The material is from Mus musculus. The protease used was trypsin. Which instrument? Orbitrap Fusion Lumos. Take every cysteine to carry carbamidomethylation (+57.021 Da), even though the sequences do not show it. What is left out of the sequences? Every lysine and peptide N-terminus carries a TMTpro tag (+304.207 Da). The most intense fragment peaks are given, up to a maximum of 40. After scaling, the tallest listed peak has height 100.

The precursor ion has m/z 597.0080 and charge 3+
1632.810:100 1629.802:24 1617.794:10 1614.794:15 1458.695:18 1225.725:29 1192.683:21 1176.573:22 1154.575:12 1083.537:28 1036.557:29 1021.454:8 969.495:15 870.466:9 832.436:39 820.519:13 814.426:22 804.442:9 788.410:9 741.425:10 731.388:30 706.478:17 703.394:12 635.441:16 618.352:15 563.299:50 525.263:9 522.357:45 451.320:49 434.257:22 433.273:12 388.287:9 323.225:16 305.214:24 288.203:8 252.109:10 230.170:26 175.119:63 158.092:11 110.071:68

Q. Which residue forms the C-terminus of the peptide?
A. Lysine, written K.

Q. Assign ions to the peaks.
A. Imm-H = 110.07; int(HN) = 252.11; intact tag = 305.21; b1 = 434.26; y1 = 451.32; y2 = 522.36; b2 = 563.30; y3 = 635.44; a4 = 703.39; y4 = 706.48; b4 = 731.39; a5 = 804.44; b5-H2O = 814.43; y5 = 820.52; b5 = 832.44; b6 = 969.50; b7 = 1083.54; b8 = 1154.58

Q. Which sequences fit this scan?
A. EEPATHNALAK
Confidence in the match: 99%
Not ruled out: -